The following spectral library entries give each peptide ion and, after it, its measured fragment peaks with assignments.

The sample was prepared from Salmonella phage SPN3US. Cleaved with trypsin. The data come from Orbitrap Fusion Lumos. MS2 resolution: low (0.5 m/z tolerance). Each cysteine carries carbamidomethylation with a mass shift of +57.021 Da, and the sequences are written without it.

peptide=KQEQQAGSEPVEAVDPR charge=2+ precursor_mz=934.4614
129.05 6
147.15 8
175.24 10 y1
185.14 2
195.14 3
201.10 3
212.40 3
231.02 4
239.31 3 b2-H2O
254.19 4
255.10 4
257.42 3
262.17 12
263.27 3
272.25 100 y2
278.41 2
305.23 3
316.26 3
322.32 3
327.11 3
331.24 4
367.30 4
368.17 4 b3-H2O
386.31 3 b3
432.11 2
445.27 6
446.09 2
457.12 3
460.42 7
462.46 4
466.21 3
470.16 3
472.61 3
496.18 3
502.28 3
512.38 3
525.37 3
539.30 3
557.33 4 y5
573.34 4
592.11 2
595.36 5
600.91 5
605.40 3
620.68 4
642.19 4
657.49 3
674.66 4
675.66 3
688.33 3
701.30 3
713.71 4
718.45 3
719.93 3
725.68 4
726.60 3
728.22 4
749.33 3
753.90 3
771.00 7
775.78 3
784.47 4
799.46 3
801.49 4
815.23 4
819.57 2
833.50 2
839.90 4
843.36 7
846.60 8
852.11 2
857.71 4
859.82 3
869.59 3
870.37 21 y16²⁺
872.47 9
873.35 4
874.44 4
875.40 2
879.98 3
881.47 5
882.34 2
890.45 3
891.29 3
892.21 3
897.42 2
898.37 6
915.59 3
916.51 18
917.45 6
924.88 7
925.87 2
951.76 3
986.39 3 b9
1011.60 5 y9
1017.39 3
1020.56 2
1032.81 4
1046.18 3
1155.60 4 y11
Match confidence: 0.99

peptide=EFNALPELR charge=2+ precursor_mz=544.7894
102.08 6 a1
110.18 6
120.16 14 imm F
128.19 6
129.16 13
130.16 8
136.15 11
147.15 9
155.08 7
157.08 7 y1-H2O
158.08 5
169.18 5
171.14 9
172.19 7
173.18 6
175.12 14 y1
183.15 9
185.16 11
186.17 9
187.12 9
199.21 10
200.13 8
201.15 8
203.21 13
204.29 7
213.17 5
215.20 7
217.16 6
218.22 5
227.14 6
228.23 5
229.13 6
231.13 30
235.17 7
239.16 5
249.18 30 a2
257.44 9
259.11 9 b2-H2O
262.20 5
267.15 7
277.24 9 b2
284.16 4
288.24 26 y2
299.18 6
305.21 5
310.25 5
317.25 5
328.20 6
333.22 6
344.13 5
353.21 6
355.32 5
357.29 5
360.12 10
369.32 5
371.26 8
373.14 46 b3-H2O
374.19 7
391.27 7 b3
399.31 8
413.23 4
416.22 6
417.25 7 y3
418.29 6
427.32 4
443.06 5
444.14 21 b4-H2O
445.26 5
459.24 8
462.31 6
471.66 4
480.48 5
481.31 6
484.36 8
497.32 9 y4-NH3
512.29 9
514.31 100 y4
515.40 8 y4 13C
517.43 10
523.14 5
527.34 8
533.08 10
536.21 7
627.39 29 y5
628.40 4 y5 13C
630.44 12
631.35 7
632.34 5
698.40 21 y6
702.44 5
718.59 4
729.42 7
745.41 4
759.45 4
794.47 6 y7-H2O
795.42 4
812.51 30 y7
813.58 6 y7 13C
830.37 6
858.51 8
Match confidence: 0.99

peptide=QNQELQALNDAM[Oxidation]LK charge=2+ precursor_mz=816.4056
101.15 23 a1
110.09 23
129.14 71 y1-H2O
130.15 22
135.99 25
147.10 40 y1
157.10 27
169.16 29
175.08 42
187.20 36
197.25 38
199.18 16
200.20 20
214.20 17
215.21 25 a2
218.26 15
225.23 31 b2-H2O
226.10 37 b2-NH3
227.24 18
228.29 18
235.24 15
242.31 20
243.20 54 b2
244.21 28
258.15 32
260.22 23 y2
274.06 15
285.23 40
296.27 18
300.12 17
326.25 15
336.55 16
337.22 36
343.34 15
344.19 19
345.32 17
353.26 36 b3-H2O
354.13 78 b3-NH3
355.14 21 b3-NH3 13C
359.19 15
360.39 16
361.29 15
371.36 41 b3
373.24 21
398.27 16
407.27 39 y3
414.23 24
421.13 18
427.31 20
438.28 15
443.23 20
454.34 19
455.16 15
456.35 15
466.20 27
469.32 20
478.27 41 y4
482.19 24 b4-H2O
483.17 51 b4-NH3
484.26 15 b4-NH3 13C
485.29 19
486.33 18
513.35 22
523.54 22
527.31 19
529.45 22
533.07 15
534.10 15
539.19 15
546.42 21
547.38 16
553.17 20
557.35 17
579.21 27
583.30 15
593.28 20 y5
595.36 25 b5-H2O
596.34 38 b5-NH3
643.17 19
670.29 15
694.56 15
701.10 19
707.28 39 y6
729.32 20
741.40 20 b6
752.28 21
756.41 25
766.67 19
775.52 17
798.45 100
799.46 50
807.46 30 parent-H2O²⁺
820.52 36 y7
827.34 29
891.42 51 y8
955.56 17
990.53 27
1019.44 26 y9
1068.54 20
1132.52 29 y10
Match confidence: 0.99

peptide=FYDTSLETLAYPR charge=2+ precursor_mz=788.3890
110.14 13
120.18 75
129.19 10
130.10 9
136.08 60 imm Y
147.12 10
152.07 6
175.11 14 y1
187.12 5
199.28 5
201.13 6
207.20 6
211.21 5
215.26 5
217.09 11
233.25 10
235.23 10
240.25 6
243.20 6
244.25 5
251.15 11
252.11 11
255.20 13 y2-NH3
258.20 5
260.26 5
261.15 19
262.16 5
268.11 6
272.23 52 y2
279.20 8
283.20 100 a2
284.20 11
286.26 10
294.31 6
300.24 5
311.19 24 b2
312.21 5
326.31 5
330.23 5
343.30 7
357.24 5
359.29 5
362.26 9
365.28 8
367.54 7
374.20 8
380.25 7
399.30 6
401.39 5
413.28 5
418.26 8 y3-NH3
426.19 28 b3
433.32 5
435.31 30 y3
441.30 5
449.20 6
477.18 5
506.31 31 y4
514.44 8
527.31 10 b4
533.27 5
541.34 6
546.34 5
550.37 6
560.32 5
568.35 5
578.42 6
579.42 5
596.33 5 b5-H2O
614.39 5 b5
619.39 19 y5
620.35 5 y5 13C
627.50 7
647.31 5
663.31 6
679.37 5
709.41 5 b6-H2O
720.51 42 y6
721.48 5 y6 13C
760.37 5
779.78 12
812.54 6
831.44 8 y7-H2O
849.49 55 y7
850.60 7 y7 13C
890.43 5
926.62 8
962.60 41 y8
963.63 8 y8 13C
1031.73 5
1049.60 46 y9
1050.67 9 y9 13C
1055.60 7
1107.56 5
1150.59 26 y10
1151.59 8 y10 13C
1202.67 5
1247.64 6 y11-H2O
1265.63 46 y11
1266.68 7 y11 13C
Match confidence: 0.99